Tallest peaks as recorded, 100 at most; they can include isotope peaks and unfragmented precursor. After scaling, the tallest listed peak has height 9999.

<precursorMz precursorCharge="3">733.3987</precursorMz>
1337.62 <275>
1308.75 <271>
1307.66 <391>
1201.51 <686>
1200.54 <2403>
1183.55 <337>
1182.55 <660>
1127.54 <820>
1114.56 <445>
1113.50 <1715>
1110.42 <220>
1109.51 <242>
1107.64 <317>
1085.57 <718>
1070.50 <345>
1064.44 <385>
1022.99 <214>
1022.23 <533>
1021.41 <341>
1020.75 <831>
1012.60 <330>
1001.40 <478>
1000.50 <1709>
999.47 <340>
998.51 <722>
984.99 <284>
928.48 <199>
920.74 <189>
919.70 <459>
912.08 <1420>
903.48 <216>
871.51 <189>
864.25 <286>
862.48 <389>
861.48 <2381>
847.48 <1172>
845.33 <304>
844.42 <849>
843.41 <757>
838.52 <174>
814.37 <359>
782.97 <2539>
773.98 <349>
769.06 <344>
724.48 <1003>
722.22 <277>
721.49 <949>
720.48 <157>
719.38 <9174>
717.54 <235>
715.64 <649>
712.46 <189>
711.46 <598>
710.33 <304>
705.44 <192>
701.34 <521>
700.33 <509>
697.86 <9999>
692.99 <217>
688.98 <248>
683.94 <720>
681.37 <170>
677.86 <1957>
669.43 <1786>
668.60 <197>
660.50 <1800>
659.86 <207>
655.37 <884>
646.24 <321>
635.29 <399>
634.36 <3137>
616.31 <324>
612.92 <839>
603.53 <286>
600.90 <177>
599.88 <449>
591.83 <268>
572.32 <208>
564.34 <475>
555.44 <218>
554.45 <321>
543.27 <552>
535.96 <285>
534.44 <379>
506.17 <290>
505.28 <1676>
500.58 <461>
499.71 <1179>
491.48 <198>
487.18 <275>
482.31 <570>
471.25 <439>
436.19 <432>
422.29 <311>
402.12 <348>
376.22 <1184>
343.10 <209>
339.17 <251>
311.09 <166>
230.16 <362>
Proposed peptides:
1. [TMT6plex]-LQTQNGELSHQVEEK[TMT6plex] - 99%
PTMs: a TMT 6/10/11-plex tag on the N-terminus and a TMT 6/10/11-plex tag on K15 | Chemical formula: C88[13C]8H158N24[15N]2O32 | Theoretical neutral mass: 2197.1745 Da | Explained intensity: 44% | Backbone bonds with an ion: 12 of 14 | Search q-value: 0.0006 | Protein match: Myosin, heavy polypeptide 13, skeletal muscle (Myh13, B1AR69) | Residues: 1284-1298 | Order not fixed by the main ion series: L1-Q2, Q11-V12
Assignments: y(3) = 634.36; b(12)^2 = 782.97; b(9) = 1200.54; y(5) = 861.48; b(10)-18^2 = 660.50; b(10)^2 = 669.43; b(8) = 1113.50; b(7) = 1000.50; y(2) = 505.28; b(14)^2 = 912.08; y(1) = 376.22; y(6)^2 = 499.71; b(13)^2 = 847.48; b(11)-18^2 = 724.48; y(9)-18^2 = 655.37; y(5)-17 = 844.42; y(6) = 998.51; y(7) = 1085.57; b(9) 13C = 1201.51; b(4) = 700.33; b(7) 13C = 1001.40; y(8)^2 = 599.88; b(8) 13C = 1114.56; b(2) = 471.25; y(3) 13C = 635.29; y(5) 13C = 862.48; y(6) 13C = 999.47; y(3)-18 = 616.31; y(5)-17 13C = 845.33; y(2) 13C = 506.17; b(10) = 1337.62; y(10)^2 = 692.99; b(3) = 572.32; b(6) = 871.51

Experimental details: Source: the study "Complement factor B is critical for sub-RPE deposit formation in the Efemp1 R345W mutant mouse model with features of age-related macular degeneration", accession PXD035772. The specimen is from Mus musculus. The protein sample was treated with trypsin for digestion. Fragmentation was carried out by CID, with Orbitrap Fusion Lumos as the instrument. Fragment tolerance: 0.5 m/z.